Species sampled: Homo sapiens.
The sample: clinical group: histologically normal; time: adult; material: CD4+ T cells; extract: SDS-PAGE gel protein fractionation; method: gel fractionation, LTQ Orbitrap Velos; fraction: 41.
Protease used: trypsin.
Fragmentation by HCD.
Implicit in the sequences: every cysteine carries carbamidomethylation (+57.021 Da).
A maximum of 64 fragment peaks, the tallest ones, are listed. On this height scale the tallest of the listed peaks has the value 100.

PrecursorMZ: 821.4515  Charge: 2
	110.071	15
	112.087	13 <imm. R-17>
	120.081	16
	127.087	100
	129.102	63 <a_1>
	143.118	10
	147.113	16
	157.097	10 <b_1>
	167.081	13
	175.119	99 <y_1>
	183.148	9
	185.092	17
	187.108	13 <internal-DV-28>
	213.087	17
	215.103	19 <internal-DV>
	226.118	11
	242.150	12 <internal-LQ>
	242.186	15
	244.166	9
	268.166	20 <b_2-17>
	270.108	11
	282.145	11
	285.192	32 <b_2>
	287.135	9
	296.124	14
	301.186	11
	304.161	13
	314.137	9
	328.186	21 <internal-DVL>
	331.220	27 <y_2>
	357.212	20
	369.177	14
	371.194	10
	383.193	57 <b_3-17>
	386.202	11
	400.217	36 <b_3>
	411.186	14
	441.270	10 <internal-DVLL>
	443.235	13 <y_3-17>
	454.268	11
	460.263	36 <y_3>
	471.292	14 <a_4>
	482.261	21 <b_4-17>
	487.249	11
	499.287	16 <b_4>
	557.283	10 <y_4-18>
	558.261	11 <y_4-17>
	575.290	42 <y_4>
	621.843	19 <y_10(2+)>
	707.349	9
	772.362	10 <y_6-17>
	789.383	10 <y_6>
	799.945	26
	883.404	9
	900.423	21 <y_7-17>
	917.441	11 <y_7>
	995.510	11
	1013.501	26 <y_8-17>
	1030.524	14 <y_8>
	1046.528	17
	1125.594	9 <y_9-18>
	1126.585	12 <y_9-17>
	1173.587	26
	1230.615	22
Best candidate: [+43.0058]-LKDVLLQVDDERR
Conf.: firm
PTMs: carbamylation on the N-terminus | Elemental formula: C69H120N22O24 | Theoretical neutral mass: 1640.8846 Da | Precursor mass error: +2.4 ppm | Intensity explained: 57% | Backbone bonds with an ion: 11 of 12